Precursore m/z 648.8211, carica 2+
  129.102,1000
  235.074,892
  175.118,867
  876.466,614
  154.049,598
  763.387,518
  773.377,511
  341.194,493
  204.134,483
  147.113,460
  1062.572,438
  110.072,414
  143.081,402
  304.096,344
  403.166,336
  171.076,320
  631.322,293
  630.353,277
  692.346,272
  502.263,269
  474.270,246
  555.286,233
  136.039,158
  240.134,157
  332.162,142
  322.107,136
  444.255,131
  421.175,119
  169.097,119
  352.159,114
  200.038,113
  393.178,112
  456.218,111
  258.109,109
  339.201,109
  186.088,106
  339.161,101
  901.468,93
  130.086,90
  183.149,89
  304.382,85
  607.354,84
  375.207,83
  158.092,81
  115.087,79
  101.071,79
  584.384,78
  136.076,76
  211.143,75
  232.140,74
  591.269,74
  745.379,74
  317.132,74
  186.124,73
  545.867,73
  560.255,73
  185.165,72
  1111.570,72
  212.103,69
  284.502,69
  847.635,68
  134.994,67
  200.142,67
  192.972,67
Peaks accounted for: 147.11 y1 +K; 204.13 y2 +G; 341.19 y3 +H; 456.22 y4 +D; 555.29 y5 +V; 692.35 y6 +H; 763.39 y7 +A; 876.47 y8 +I; 1062.57 y10 +SV; 235.07 b2 +SM[+15.9949]; 322.11 b3 +S; 421.18 b4 +V; 129.10 y1-H2O; 130.09 y1-NH3; 186.12 y2-H2O; 745.38 y7-H2O; 171.08 b2-CH4SO; 258.11 b3-CH4SO; 304.10 b3-H2O; 403.17 b4-H2O; 393.18 a4; 352.16 int HVD; 110.07 immonium H
Rank 1: SM[+15.9949]SVIAHVDHGK (confidence 0.99)
PTMs: oxidation on M2 | Molecular formula: C54H89N17O18S | Precursor error: -1.2 ppm | Backbone bonds with an ion: 10 of 11 | Measured neutral mass: 1295.628 Da

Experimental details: Species: Prorocentrum donghaiense. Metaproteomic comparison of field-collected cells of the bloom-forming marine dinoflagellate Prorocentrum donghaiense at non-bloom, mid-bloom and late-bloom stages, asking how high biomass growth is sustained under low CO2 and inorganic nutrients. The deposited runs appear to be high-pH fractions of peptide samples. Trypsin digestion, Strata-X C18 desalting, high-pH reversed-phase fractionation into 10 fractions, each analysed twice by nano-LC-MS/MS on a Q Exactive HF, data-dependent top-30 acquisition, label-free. Sample conditions: material: cells (field phytoplankton); setting: coastal sea, dinoflagellate bloom area; extract: tryptic peptides, high-pH reversed-phase fraction. Proteolysis was carried out with trypsin. Fragment spectra were generated by HCD and measured on Q Exactive HF.